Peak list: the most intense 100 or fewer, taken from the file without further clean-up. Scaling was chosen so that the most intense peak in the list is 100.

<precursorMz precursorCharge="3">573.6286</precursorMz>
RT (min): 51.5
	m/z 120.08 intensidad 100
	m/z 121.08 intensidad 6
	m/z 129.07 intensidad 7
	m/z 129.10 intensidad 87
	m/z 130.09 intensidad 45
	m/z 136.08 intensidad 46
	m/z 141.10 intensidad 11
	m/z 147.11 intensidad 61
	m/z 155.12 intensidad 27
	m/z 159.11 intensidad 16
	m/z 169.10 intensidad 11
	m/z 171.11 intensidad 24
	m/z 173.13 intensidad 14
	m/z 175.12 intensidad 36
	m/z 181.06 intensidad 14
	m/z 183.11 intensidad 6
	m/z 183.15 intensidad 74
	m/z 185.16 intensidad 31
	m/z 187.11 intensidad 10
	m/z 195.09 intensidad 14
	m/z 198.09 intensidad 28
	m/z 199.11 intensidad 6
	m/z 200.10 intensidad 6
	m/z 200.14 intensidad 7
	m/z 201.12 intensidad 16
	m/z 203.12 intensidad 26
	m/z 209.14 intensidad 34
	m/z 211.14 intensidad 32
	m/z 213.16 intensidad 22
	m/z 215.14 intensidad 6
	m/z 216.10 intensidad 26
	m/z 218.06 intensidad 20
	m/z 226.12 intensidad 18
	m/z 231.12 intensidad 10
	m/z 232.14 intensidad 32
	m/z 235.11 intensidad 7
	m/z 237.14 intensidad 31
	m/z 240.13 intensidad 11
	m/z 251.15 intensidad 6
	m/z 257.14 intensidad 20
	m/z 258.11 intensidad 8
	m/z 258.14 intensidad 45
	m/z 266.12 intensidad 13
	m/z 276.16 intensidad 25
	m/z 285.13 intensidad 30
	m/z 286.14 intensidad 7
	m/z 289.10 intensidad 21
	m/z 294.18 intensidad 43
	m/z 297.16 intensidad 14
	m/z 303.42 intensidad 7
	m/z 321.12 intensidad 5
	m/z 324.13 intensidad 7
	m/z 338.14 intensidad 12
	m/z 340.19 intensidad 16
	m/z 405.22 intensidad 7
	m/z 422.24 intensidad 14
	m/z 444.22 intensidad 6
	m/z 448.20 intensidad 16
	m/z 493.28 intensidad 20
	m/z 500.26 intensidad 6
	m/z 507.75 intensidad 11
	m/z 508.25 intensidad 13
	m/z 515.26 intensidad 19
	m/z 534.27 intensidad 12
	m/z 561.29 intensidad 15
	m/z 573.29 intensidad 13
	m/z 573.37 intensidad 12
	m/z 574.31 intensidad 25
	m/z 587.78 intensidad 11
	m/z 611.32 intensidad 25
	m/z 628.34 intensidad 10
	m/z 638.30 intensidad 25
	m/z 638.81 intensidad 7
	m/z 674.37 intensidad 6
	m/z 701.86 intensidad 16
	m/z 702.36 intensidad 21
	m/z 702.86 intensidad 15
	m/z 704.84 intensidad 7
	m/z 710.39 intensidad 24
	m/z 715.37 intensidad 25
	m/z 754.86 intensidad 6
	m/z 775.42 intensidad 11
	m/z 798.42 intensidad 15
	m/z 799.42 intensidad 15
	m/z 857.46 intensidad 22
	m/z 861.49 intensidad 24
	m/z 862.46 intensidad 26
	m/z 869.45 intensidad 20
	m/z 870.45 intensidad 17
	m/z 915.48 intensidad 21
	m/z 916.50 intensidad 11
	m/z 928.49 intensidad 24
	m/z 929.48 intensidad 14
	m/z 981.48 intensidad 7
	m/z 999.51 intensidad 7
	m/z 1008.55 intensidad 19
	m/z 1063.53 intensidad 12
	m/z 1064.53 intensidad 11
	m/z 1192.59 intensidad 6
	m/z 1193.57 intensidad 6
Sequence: LPTSSFSHSTLLGDEK
Match confidence: 99%
PTMs: none; Theoretical neutral mass: 1717.8523 Da; Bonds covered: 9 of 15; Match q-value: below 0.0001; Source protein: Microtubule associated protein 1A (MAP1A, A0ABI7Z5R3); Taxon: Felis catus; Neutral mass: 1717.864 Da
Fragment assignments: Imm-F = 120.08 | y1-H2O = 129.10 | a2 = 183.15 | y1 = 147.11 | y1-NH3 = 130.09 | y2-H2O = 258.14 | b3-H2O = 294.18 | b2 = 211.14 | y8 = 862.46 | y2 = 276.16 | y4 = 448.20 | y5 = 561.29 | y7 = 775.42 | y9 = 999.51 | int(PTS) = 286.14 | y6 = 674.37 | y14++ = 754.86 | y9++ = 500.26 | Imm-F 13C = 121.08

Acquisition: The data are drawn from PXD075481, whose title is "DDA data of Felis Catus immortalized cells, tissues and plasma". Organism(s): Felis catus. The sample: material: brain tissue; health: healthy. The digest was prepared with trypsin. MS2 spectra: HCD, acquired on Q Exactive HF.